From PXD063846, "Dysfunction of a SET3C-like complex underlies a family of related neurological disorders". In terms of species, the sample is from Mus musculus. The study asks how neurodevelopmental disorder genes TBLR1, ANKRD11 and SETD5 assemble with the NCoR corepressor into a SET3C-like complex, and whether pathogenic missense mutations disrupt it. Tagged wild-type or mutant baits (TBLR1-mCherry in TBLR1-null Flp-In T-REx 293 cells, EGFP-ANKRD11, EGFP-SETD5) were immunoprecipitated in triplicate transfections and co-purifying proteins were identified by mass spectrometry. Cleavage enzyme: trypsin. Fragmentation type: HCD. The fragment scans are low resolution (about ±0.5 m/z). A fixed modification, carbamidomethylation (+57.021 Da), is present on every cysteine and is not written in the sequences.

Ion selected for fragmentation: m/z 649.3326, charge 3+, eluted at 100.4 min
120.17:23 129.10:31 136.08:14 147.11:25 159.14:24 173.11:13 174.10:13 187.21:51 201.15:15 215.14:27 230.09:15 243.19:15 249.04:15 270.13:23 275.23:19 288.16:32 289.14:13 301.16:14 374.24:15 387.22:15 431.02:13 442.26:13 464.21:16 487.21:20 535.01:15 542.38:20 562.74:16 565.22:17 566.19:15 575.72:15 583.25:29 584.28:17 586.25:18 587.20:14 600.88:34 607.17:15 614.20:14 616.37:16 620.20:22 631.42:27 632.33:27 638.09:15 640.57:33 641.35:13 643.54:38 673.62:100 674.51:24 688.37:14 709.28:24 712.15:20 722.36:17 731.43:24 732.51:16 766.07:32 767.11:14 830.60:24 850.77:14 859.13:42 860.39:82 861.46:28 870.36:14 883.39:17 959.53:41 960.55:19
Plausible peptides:
#1 AGTGENAPW[+3.9949]VVEDELVKK, probability 85%
Modifications: oxidation to kynurenine on W9 | Theoretical neutral mass: 1944.9793 Da | Precursor mass error: -1.7 ppm | Explained intensity: 42% | Protein: Tyrosine-protein kinase BAZ1B (Baz1b, Q9Z277) | Location: 264-281 | Species: Mus musculus | Residues the ladder does not order: A1-G2, N6-A7, P8-V10
Peak identities:
120.17 23 none
129.10 31 b2
136.08 14 none
147.11 25 y1
159.14 24 none
173.11 13 none
174.10 13 none
187.21 51 none
201.15 15 none
215.14 27 none
230.09 15 b3
243.19 15 none
249.04 15 none
270.13 23 none
275.23 19 y2
288.16 32 none
289.14 13 none
301.16 14 none
374.24 15 y3
387.22 15 none
431.02 13 none
442.26 13 none
464.21 16 none
487.21 20 y4
535.01 15 none
542.38 20 none
562.74 16 none
565.22 17 none
566.19 15 none
575.72 15 none
583.25 29 b7-H2O
584.28 17 none
586.25 18 none
587.20 14 none
600.88 34 none
607.17 15 none
614.20 14 none
616.37 16 y5
620.20 22 none
631.42 27 none
632.33 27 none
638.09 15 none
640.57 33 none
641.35 13 none
643.54 38 parent-H2O³⁺
673.62 100 y11²⁺
674.51 24 none
688.37 14 none
709.28 24 none
712.15 20 none
722.36 17 none
731.43 24 y6
732.51 16 none
766.07 32 y13²⁺
767.11 14 none
830.60 24 y14²⁺
850.77 14 none
859.13 42 y15²⁺
860.39 82 y7
861.46 28 y7 13C
870.36 14 b9-H2O
883.39 17 none
959.53 41 y8
960.55 19 y8 13C